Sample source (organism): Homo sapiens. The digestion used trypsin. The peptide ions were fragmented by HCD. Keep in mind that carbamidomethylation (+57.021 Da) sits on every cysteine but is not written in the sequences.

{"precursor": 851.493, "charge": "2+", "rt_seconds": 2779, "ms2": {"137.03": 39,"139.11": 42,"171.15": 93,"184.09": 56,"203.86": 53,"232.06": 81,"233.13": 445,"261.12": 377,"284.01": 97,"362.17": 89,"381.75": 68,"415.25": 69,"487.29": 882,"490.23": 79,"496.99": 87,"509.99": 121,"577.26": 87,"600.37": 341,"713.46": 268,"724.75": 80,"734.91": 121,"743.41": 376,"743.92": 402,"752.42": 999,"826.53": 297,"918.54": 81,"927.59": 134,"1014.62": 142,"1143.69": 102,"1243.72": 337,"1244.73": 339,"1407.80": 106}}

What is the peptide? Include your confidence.
VVPYTQSTILLPGSVK
Certainty: 99%
Also possible: n/a

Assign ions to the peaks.
a(2) (171.15), internal-PY-CO (233.13), internal-PY (261.12), y(5) (487.29), internal-PYTQ (490.23), internal-PYTQS (577.26), y(6) (600.37), y(7) (713.46), y(14)-H2O++ (743.41), y(14)-NH3++ (743.92), y(14)++ (752.42), y(8) (826.53), y(9) (927.59), y(10) (1014.62), y(12) (1243.72), y(12) 13C (1244.73)

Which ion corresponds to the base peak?
It is y(14)++ at m/z 752.42: the last 14 residues (PYTQSTILLPGSVK), charge 2+.